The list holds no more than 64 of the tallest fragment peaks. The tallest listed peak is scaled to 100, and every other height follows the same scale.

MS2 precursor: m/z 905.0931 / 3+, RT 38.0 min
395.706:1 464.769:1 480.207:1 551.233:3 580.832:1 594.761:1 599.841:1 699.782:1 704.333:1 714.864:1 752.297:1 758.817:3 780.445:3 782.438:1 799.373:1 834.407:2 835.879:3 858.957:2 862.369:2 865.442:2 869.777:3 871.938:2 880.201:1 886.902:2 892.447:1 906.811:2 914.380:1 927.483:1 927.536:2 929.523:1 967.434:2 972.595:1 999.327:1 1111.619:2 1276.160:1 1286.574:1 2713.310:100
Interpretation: VRPDDTDDADSVGDGSLAFPNHVSVK 60% or other 40%
Annotated peaks: 599.841 (y11++) | 780.445 (y7) | 799.373 (b7) | 914.380 (b8) | 967.434 (b19++) | 1111.619 (y10) | 1286.574 (b12) | 2713.310 (prec)

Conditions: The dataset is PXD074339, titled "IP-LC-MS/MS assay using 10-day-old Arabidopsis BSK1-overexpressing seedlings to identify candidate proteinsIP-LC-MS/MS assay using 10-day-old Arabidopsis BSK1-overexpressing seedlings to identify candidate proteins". Species: Arabidopsis thaliana. Seedling proteins extracted in sucrose/Tris buffer, anti-GFP magnetic bead immunoprecipitation, DTT reduction, iodoacetamide alkylation, trypsin digestion; Easy-nLC 1200 coupled to timsTOF Pro LC-MS/MS. The protein sample was treated with trypsin for digestion. These are CID spectra acquired on timsTOF Pro.